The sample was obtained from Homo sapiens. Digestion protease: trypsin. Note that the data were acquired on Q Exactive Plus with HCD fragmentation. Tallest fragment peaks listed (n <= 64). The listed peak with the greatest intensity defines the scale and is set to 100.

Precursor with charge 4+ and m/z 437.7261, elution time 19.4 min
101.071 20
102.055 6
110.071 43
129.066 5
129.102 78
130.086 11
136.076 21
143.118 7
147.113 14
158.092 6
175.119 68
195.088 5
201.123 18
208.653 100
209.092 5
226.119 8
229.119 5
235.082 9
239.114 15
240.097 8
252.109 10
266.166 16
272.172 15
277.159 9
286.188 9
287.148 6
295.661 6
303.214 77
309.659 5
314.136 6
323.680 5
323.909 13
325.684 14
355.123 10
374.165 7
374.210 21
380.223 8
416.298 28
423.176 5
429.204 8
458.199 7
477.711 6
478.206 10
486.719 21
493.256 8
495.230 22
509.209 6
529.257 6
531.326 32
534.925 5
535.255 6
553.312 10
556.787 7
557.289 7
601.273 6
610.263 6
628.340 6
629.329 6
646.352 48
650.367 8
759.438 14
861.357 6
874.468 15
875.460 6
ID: KNHTHQQDIDDLKR, probability 99%
PTMs: none | Molecular formula: C72H118N26O25 | Error: -0.5 ppm | Backbone bonds with an ion: 8 of 13 | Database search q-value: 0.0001 | Source protein: Protein max (MAX, P61244) | Position in protein: 77-90 | Observed mass: 1746.875 Da
Interpreted peaks: 101.071 [immonium Q] | 110.071 [immonium H] | 158.092 [y1-NH3] | 175.119 [y1] | 201.123 [internal DI-CO] | 208.653 [y3++] | 226.119 [b2-NH3] | 229.119 [internal DI] | 239.114 [internal HT] | 252.109 [internal NH] | 266.166 [y4++] | 286.188 [y2-NH3] | 303.214 [y2] | 309.659 [b5++] | 323.680 [y5++] | 380.223 [y6++] | 416.298 [y3] | 429.204 [b7-NH3++] | 486.719 [b8-NH3++] | 493.256 [y8-NH3++] | 495.230 [b8++] | 509.209 [internal HQQD] | 531.326 [y4] | 556.787 [y9-H2O++] | 557.289 [y9-H2O++ M+1] | 628.340 [y5-H2O] | 629.329 [y5-NH3] | 646.352 [y5] | 759.438 [y6] | 874.468 [y7]